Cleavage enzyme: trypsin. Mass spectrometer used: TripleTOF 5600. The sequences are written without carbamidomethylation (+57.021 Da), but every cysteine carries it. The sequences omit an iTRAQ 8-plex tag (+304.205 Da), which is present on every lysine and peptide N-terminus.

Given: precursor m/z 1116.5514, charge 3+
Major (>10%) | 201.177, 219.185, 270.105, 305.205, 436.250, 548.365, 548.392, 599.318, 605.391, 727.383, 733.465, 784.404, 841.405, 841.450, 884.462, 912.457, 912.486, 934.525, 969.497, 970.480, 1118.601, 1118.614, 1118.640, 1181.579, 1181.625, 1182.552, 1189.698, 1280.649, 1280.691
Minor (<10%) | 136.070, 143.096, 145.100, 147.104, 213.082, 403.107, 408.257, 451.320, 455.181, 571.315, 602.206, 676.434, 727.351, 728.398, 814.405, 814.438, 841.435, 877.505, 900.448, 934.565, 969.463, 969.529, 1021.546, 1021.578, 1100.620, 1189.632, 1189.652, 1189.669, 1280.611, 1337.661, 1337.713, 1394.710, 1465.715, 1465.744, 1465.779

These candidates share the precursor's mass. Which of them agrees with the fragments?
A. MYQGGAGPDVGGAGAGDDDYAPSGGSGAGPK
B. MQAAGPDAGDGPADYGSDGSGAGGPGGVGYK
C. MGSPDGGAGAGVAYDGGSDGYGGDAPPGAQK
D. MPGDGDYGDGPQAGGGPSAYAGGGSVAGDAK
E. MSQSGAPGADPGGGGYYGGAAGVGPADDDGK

A, peptide MYQGGAGPDVGGAGAGDDDYAPSGGSGAGPK. Series b and y, matched ions: 21 for A, 2 for B, 2 for C, 2 for D and 2 for E.

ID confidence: 99%
Annotation:
ion	m/z
y1 +K	451.320
y2 +P	548.365
y3 +G	605.391
y4 +A	676.434
y5 +G	733.465
y7 +GS	877.505
y8 +G	934.525
y9 +S	1021.546
y10 +P	1118.614
y11 +A	1189.652
b1 +M	436.250
b2 +Y	599.318
b3 +Q	727.383
b4 +G	784.404
b5 +G	841.405
b6 +A	912.457
b7 +G	969.463
b9 +PD	1181.579
b10 +V	1280.611
b11 +G	1337.661
b13 +GA	1465.715
y10-H2O	1100.620
a1	408.257
a2	571.315
a6	884.462